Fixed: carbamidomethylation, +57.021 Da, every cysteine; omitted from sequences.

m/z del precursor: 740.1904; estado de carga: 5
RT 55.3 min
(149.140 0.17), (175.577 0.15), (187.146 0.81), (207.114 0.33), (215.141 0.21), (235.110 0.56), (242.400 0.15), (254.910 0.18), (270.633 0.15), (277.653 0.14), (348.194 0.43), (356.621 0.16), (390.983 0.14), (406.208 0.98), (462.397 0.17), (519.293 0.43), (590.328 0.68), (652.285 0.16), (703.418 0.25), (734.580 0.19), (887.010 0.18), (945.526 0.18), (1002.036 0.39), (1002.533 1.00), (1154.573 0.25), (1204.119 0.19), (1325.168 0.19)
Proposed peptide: AYLLQNFNEEGTTEKPSKEKLQGFAAVLAIGSSR (60%); other (40%)
Peak identities: 406.208 y4, 590.328 y6, 235.110 b2, 519.293 y5, 348.194 b3, 207.114 a2, 703.418 y7, 1154.573 b20^2

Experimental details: For digestion, trypsin was used. Setup: Orbitrap Exploris 480, HCD.